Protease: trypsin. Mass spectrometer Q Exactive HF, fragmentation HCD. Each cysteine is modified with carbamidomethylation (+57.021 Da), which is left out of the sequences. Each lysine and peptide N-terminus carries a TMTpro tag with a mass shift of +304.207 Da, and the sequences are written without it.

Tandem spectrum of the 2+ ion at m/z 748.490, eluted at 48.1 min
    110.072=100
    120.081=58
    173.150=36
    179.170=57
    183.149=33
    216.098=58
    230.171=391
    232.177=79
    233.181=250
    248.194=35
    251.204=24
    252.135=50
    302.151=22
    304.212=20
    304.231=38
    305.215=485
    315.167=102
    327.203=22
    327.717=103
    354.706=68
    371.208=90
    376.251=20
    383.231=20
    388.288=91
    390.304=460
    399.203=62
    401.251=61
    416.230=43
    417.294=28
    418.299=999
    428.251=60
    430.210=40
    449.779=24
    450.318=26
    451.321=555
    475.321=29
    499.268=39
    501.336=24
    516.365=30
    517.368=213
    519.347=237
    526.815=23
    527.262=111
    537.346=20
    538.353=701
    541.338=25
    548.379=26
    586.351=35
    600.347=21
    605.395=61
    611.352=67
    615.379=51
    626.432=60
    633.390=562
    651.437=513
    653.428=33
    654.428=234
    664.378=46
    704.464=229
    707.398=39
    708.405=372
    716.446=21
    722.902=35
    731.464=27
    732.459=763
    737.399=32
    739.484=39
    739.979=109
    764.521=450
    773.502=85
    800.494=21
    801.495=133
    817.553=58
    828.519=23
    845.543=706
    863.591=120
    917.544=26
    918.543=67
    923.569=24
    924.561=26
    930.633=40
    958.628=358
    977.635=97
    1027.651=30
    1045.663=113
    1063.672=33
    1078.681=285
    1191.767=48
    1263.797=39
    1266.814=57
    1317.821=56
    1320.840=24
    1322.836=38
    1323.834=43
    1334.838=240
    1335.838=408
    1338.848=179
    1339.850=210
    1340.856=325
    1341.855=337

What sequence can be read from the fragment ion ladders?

A neutral mass of 1494.965 Da follows from the precursor at m/z 748.490 with charge 2+.

y ladder from the C-terminus, baseline water + proton = 19.018:
y1 451.321: +432.303 = K(+304.21)
y2 538.353: +87.032 = S
y3 651.437: +113.084 = L/I
y4 764.521: +113.084 = L/I
y5 863.591: +99.070 = V
y6 977.635: +114.044 = N
y7 1078.681: +101.046 = T
From the last y ion to the intact peptide (MH+): 417.29 = L/I with the terminal +304.21

With a proton (1.007) as the starting point, the b ladder from the N-terminus reads:
b1 418.299: +417.292 = L/I with the terminal +304.21
b2 519.347: +101.048 = T
b3 633.390: +114.043 = N
b4 732.459: +99.069 = V
b5 845.543: +113.084 = L/I
b6 958.628: +113.085 = L/I
b7 1045.663: +87.035 = S
From the final b ion to the whole peptide (MH+ minus water): 432.30 = K(+304.21)

The spectrum is assigned to ITNVLLSK, calculated mass 1494.963 Da. Note that the steps do not separate L from I.

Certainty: high
Matched peaks:
451.321  y1
538.353  y2
651.437  y3
764.521  y4
863.591  y5
977.635  y6
1078.681  y7
418.299  b1
519.347  b2
633.390  b3
732.459  b4
845.543  b5
958.628  b6
1045.663  b7
501.336  b2-H2O
615.379  b3-H2O
828.519  b5-NH3
1027.651  b7-H2O
390.304  a1
605.395  a3
704.464  a4
817.553  a5
930.633  a6
739.484  precursor-H2O++
739.979  precursor-NH3++
216.098  int TN
315.167  int TNV
327.203  int NVL
428.251  int TNVL
305.215  whole tag